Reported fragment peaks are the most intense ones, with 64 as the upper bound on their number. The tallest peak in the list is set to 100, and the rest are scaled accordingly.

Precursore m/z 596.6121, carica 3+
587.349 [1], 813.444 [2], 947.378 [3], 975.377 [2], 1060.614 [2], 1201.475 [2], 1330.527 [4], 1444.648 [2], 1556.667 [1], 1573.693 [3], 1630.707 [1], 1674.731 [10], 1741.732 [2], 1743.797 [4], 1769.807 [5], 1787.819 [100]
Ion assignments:
587.349: y(5)
813.444: y(7)
947.378: a(8)
975.377: b(8)
1201.475: b(10)
1330.527: b(11)
1444.648: y(12)
1556.667: b(13)
1573.693: y(13)
1674.731: y(14)
1787.819: parent
Best hit: ITELMGYEPEELLGR, carrying a calcium ion in place of two protons (+37.947 Da) at an undetermined site (90%)
Source protein: Hypoxia-inducible factor 1-alpha (HIF1A, Q16665)
Position in protein: 259-273
Precursor neutral mass: 1786.814 Da

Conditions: The sample was prepared from Homo sapiens. Experimental condition: strain: Caco-2; material: cells. Digestion protease: trypsin. The mass spectrometer used for acquisition was Q Exactive. These are deconvoluted peaks, so an ion of higher charge, the precursor included, can appear at its 1+ m/z.